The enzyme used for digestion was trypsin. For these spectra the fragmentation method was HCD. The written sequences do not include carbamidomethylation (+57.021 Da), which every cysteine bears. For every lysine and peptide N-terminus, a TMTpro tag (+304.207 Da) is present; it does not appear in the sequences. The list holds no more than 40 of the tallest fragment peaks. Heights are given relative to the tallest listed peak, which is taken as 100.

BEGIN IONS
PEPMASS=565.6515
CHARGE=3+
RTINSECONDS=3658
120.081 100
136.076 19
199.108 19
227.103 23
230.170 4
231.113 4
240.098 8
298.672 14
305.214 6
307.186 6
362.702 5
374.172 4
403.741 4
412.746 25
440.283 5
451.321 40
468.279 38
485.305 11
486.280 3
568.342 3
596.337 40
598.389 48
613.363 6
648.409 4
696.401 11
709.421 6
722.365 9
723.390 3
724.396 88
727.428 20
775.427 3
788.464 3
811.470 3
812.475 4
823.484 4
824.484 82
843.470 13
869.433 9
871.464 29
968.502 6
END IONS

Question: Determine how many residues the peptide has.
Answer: The peptide is 8 residues long.

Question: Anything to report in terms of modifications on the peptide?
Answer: Nope.

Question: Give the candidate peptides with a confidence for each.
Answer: YQQFPEFK - 0.99

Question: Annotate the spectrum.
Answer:
* 120.081 = Imm-F
* 136.076 = Imm-Y
* 199.108 = internal PE-CO
* 227.103 = internal PE
* 305.214 = cleaved tag
* 374.172 = internal FPE
* 403.741 = y_4-H2O++
* 412.746 = y_4++
* 440.283 = a_1+
* 451.321 = y_1+
* 468.279 = b_1+
* 486.280 = y_5++
* 568.342 = a_2+
* 596.337 = b_2+
* 598.389 = y_2+
* 696.401 = a_3+
* 709.421 = y_3-H2O+
* 724.396 = b_3+
* 727.428 = y_3+
* 824.484 = y_4+
* 843.470 = a_4+
* 871.464 = b_4+

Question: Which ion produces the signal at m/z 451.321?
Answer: The identity of the m/z 451.321 peak is y_1+: the last residue (K), charge 1+.

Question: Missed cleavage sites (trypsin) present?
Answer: Count: 0.

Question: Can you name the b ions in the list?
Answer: b1, b2, b3 and b4.

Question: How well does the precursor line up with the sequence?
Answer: A theoretical m/z of 565.6514 puts the error at +0.1 ppm.